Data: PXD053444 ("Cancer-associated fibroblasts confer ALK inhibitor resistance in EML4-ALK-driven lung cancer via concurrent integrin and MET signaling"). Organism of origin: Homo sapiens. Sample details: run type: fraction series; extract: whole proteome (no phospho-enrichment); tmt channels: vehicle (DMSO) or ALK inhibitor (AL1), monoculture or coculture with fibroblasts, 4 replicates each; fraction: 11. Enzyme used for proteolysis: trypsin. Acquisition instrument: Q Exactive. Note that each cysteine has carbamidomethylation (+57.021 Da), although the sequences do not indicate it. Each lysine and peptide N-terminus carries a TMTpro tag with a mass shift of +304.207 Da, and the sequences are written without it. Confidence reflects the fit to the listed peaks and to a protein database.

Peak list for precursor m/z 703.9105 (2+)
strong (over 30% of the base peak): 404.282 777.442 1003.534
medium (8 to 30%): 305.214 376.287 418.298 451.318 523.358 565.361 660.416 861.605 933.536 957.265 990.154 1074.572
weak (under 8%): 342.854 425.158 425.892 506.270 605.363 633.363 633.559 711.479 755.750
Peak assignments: 404.282 (b1); 1003.534 (y6); 777.442 (y4); 376.287 (a1); 565.361 (y2); 451.318 (y1); 305.214 (whole tag)
Candidates, best first:
#1 VPEPDNK (95%)
PTMs: only the fixed ones | Chemical formula: C50[13C]14H105N11[15N]4O19 | Calculated mass: 1405.8062 Da | Share of listed intensity explained: 61% | Bonds covered: 4 of 6 | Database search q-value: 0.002 | Species: Homo sapiens | Observed mass: 1405.806 Da | Order not shown by the fragments: P2-E3, P4-D5